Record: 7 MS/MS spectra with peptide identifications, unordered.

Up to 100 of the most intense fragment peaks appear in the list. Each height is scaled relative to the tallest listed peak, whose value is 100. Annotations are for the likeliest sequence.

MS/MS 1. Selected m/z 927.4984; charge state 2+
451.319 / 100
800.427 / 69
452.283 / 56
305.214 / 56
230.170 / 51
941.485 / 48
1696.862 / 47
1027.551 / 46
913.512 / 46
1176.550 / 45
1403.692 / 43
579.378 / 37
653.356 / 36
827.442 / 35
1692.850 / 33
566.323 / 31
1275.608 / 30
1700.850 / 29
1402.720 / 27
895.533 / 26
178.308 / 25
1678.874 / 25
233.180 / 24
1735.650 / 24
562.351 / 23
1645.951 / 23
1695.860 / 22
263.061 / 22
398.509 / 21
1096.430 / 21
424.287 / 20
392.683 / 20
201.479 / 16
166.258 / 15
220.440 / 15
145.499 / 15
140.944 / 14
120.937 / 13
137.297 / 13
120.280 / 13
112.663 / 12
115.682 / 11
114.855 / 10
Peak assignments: 305.214: intact tag | 424.287: a1 | 451.319: y1 | 452.283: b1 | 562.351: y2-NH3 | 566.323: b3 | 579.378: y2 | 653.356: b4 | 800.427: b5 | 827.442: y4 | 913.512: b6 | 941.485: y5 | 1027.551: b7 | 1176.550: b8 | 1275.608: b9 | 1402.720: y10
Proposed sequence: [+304.2071]-FGGSFLNC[+45.9877]VQK[+304.2071] [good, 90%]
Protein's organism: Mus musculus

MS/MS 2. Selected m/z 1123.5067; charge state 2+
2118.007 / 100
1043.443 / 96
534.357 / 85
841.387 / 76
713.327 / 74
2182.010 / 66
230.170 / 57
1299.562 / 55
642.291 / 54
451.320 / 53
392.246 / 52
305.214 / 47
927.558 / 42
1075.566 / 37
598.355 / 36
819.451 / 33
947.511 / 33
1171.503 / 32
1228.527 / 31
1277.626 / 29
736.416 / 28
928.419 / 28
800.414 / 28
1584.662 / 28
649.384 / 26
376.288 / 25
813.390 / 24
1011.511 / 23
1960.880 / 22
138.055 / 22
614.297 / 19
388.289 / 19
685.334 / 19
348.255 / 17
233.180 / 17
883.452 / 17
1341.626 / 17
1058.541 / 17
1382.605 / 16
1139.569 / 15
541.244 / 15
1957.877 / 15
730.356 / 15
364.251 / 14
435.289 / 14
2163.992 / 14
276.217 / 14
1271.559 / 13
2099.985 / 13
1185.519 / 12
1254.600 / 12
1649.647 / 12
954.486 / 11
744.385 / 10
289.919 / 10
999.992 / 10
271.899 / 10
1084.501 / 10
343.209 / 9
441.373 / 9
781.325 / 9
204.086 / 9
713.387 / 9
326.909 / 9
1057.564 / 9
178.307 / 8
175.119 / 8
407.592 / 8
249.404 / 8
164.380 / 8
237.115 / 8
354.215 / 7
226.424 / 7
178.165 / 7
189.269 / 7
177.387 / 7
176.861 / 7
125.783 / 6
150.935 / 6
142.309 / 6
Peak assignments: 305.214: intact tag | 364.251: a1 | 392.246: b1 | 451.320: y1 | 534.357: y2-CH4SO | 541.244: b2 | 598.355: y2 | 614.297: a3 | 642.291: b3 | 649.384: y3-CH4SO | 685.334: a4 | 713.327: b4 | 713.387: y3 | 736.416: y4-CH4SO | 800.414: y4 | 813.390: a5 | 841.387: b5 | 883.452: y5-CH4SO | 928.419: b6 | 954.486: y6-CH4SO | 1011.511: y7-CH4SO | 1043.443: b7 | 1139.569: y8-CH4SO | 1171.503: b8 | 1228.527: b9 | 1254.600: y9-CH4SO | 1299.562: b10 | 1341.626: y10-CH4SO | 1382.605: b11-CH4SO | 1584.662: b13-CH4SO
Proposed sequence: [+304.2071]-SC[+45.9877]TAQSDQGAM[+15.9949]SDM[+15.9949]K[+304.2071] [good, 90%]
Protein's organism: Mus musculus

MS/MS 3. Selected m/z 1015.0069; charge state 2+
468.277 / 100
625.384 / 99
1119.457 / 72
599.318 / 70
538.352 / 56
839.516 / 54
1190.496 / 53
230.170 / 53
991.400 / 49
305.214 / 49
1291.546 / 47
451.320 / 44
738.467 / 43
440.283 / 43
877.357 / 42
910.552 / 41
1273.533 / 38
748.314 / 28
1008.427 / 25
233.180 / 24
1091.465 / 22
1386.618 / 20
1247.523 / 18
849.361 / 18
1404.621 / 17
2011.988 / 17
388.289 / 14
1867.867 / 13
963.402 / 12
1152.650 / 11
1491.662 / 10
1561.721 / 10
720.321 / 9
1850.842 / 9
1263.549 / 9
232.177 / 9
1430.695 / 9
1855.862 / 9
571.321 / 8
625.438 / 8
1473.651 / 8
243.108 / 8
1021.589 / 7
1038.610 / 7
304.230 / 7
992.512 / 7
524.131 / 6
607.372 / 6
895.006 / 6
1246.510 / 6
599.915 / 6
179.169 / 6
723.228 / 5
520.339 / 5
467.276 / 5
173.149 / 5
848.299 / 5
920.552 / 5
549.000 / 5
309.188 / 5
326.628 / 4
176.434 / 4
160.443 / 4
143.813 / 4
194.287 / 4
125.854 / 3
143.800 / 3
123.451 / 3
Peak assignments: 243.108: internal NQ | 305.214: intact tag | 440.283: a1 | 451.320: y1 | 468.277: b1 | 520.339: y2-H2O | 524.131: internal MC[+45.9877]EN | 538.352: y2 | 571.321: a2 | 599.318: b2 | 607.372: y3-H2O | 625.384: y3 | 720.321: a3 | 738.467: y4 | 748.314: b3 | 839.516: y5 | 849.361: a4 | 877.357: b4 | 910.552: y6 | 963.402: a5 | 991.400: b5 | 1021.589: y7-NH3 | 1038.610: y7 | 1091.465: a6 | 1119.457: b6 | 1152.650: y8 | 1190.496: b7 | 1263.549: a8 | 1273.533: b8-H2O | 1291.546: b8 | 1386.618: b9-H2O | 1404.621: b9 | 1430.695: y10 | 1473.651: b10-H2O | 1491.662: b10 | 1561.721: y11
Proposed sequence: [+304.2071]-YMC[+45.9877]ENQATISSK[+304.2071] [good, 90%]
Protein's organism: Mus musculus

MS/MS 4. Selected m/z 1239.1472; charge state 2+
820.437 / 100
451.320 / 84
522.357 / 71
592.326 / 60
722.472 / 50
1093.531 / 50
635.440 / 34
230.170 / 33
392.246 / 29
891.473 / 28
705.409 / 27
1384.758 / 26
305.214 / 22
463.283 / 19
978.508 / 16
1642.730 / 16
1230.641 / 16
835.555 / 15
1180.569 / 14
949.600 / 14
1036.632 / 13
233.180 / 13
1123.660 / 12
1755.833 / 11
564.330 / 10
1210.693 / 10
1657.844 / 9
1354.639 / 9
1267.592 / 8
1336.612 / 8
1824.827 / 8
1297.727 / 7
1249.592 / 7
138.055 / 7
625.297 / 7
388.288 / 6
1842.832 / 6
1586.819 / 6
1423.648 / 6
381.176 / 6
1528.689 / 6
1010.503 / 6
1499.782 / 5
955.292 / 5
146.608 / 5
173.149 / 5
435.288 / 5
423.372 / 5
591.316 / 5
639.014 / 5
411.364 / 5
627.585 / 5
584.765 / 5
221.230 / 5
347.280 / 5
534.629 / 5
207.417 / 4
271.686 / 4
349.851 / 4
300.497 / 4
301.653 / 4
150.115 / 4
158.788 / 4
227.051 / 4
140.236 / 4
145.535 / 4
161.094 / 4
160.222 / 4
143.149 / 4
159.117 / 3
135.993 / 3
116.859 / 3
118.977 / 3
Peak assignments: 305.214: intact tag | 392.246: b1 | 435.288: a2 | 451.320: y1 | 463.283: b2 | 522.357: y2 | 564.330: a3 | 592.326: b3 | 635.440: y3 | 705.409: b4 | 722.472: y4 | 820.437: b5 | 835.555: y5 | 891.473: b6 | 949.600: y6 | 978.508: b7 | 1036.632: y7 | 1093.531: b8 | 1123.660: y8 | 1180.569: b9 | 1210.693: y9 | 1230.641: prec-NH3²⁺ | 1249.592: b10-H2O | 1267.592: b10 | 1297.727: y10 | 1336.612: b11-H2O | 1354.639: b11 | 1384.758: y11 | 1423.648: b12-H2O | 1499.782: y12 | 1528.689: b13 | 1586.819: y13 | 1642.730: b14 | 1657.844: y14 | 1755.833: b15 | 1824.827: b16-H2O
Proposed sequence: [+304.2071]-SAELDASDSSSSSNLSLAK[+304.2071] [firm, 99%]
Chemical formula: C90[13C]14H175N23[15N]4O41 | Bonds covered: 18 of 18 | Protein's organism: Mus musculus

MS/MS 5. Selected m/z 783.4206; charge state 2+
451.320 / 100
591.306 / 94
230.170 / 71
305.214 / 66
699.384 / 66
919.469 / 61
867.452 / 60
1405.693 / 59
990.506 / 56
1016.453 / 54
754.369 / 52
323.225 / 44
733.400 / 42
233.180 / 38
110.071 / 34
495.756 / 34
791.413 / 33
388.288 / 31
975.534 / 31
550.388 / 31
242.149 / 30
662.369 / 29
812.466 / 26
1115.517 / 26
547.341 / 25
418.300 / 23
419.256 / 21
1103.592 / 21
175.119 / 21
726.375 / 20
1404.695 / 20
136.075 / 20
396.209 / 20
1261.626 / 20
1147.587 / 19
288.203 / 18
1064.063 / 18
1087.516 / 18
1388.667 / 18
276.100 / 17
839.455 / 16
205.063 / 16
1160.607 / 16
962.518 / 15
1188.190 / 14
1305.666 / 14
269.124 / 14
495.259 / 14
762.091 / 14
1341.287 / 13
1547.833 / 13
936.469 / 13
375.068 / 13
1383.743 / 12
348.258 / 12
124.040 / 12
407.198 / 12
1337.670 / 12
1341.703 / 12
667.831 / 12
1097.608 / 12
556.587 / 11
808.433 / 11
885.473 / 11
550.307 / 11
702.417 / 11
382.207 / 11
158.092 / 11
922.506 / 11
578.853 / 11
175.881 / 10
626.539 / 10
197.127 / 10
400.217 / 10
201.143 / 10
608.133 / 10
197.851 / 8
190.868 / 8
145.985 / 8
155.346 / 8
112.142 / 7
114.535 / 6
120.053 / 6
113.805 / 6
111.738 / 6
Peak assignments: 136.075: imm(Y) | 305.214: intact tag | 419.256: b1 | 451.320: y1 | 550.388: y2 | 591.306: b3 | 699.384: y3 | 726.375: a4 | 754.369: b4 | 812.466: y4 | 839.455: a5 | 867.452: b5 | 975.534: y5 | 1016.453: b6 | 1087.516: a7 | 1115.517: b7 | 1147.587: y7
Proposed sequence: [+304.2071]-NGDYLC[+45.9877]VK[+304.2071] [good, 90%]
Protein's organism: Mus musculus

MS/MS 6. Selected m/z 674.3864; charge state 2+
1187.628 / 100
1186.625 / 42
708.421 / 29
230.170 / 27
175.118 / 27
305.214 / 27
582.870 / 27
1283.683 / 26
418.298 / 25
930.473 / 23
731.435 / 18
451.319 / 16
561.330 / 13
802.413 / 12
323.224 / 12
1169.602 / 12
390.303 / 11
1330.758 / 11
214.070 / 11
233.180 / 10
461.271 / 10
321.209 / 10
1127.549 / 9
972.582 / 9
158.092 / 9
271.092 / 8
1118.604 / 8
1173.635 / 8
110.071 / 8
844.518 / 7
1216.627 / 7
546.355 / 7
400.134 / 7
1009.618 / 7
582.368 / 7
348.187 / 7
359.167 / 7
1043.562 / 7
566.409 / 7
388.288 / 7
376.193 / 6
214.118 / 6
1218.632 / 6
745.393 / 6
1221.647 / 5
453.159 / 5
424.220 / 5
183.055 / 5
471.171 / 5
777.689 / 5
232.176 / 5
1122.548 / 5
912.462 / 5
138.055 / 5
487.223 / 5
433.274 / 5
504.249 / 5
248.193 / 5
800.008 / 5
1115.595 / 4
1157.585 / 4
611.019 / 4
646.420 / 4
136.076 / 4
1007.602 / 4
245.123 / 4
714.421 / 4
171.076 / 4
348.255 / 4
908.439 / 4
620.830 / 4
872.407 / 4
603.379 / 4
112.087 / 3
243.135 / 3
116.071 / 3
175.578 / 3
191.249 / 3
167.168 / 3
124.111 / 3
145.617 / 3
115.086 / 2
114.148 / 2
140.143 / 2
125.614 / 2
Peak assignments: 112.087: imm(R-NH3) | 158.092: y1-NH3 | 175.118: y1 | 245.123: y2-NH3 | 305.214: intact tag | 359.167: y4-NH3 | 376.193: y4 | 390.303: a1 | 418.298: b1 | 487.223: y5-NH3 | 504.249: y5 | 546.355: b2 | 603.379: b3 | 731.435: b4 | 745.393: y7 | 802.413: y8 | 844.518: b5 | 912.462: y9-H2O | 930.473: y9 | 972.582: b6
Proposed sequence: [+304.2071]-LQGQLQGGSR [firm, 99%]
Chemical formula: C50[13C]7H99N17[15N]2O18 | Bonds covered: 7 of 9 | Protein's organism: Mus musculus

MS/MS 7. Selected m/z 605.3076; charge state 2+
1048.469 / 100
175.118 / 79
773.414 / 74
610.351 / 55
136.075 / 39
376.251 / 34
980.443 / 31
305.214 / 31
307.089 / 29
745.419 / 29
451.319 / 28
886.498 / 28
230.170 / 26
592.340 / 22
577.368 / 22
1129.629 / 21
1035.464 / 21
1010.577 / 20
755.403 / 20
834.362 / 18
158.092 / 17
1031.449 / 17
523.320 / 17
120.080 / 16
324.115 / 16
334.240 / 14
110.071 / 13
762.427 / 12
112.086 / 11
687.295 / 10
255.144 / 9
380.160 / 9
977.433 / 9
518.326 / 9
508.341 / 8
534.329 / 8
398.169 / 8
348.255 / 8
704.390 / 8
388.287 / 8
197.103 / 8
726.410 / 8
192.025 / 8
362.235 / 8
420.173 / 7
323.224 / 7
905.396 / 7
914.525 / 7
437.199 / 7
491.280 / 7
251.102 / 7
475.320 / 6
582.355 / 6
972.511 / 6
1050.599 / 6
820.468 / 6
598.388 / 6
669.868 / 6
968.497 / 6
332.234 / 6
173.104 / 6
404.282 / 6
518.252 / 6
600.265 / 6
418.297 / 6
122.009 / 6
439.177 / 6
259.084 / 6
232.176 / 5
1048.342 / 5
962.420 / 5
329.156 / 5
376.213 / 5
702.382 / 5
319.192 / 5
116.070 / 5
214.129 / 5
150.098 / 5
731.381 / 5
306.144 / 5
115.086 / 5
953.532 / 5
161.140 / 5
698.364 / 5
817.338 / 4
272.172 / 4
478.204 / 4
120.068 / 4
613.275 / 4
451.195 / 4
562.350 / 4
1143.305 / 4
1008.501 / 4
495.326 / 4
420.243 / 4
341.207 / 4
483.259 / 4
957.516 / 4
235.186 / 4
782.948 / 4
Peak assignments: 112.086: imm(R-NH3) | 120.080: imm(F) | 136.075: imm(Y) | 158.092: y1-NH3 | 175.118: y1 | 251.102: internal SY | 305.214: intact tag | 307.089: y2-NH3 | 324.115: y2 | 348.255: a1 | 376.251: b1 | 380.160: internal FSY-H2O | 398.169: internal FSY | 420.173: y3-NH3 | 437.199: y3 | 495.326: a2 | 523.320: b2 | 582.355: a3 | 592.340: b3-H2O | 600.265: y4 | 610.351: b3 | 687.295: y5 | 745.419: a4 | 755.403: b4-H2O | 773.414: b4 | 817.338: y6-NH3 | 834.362: y6 | 886.498: b5
Proposed sequence: [+304.2071]-AFSYIC[+45.9877]R [good, 90%]

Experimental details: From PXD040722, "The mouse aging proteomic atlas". Organism of origin: Mus musculus. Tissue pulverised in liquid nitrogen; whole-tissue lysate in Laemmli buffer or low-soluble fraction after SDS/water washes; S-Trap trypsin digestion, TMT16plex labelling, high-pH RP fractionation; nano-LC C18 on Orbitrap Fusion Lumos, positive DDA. The digesting enzyme was trypsin. Spectra were acquired on Orbitrap Fusion Lumos.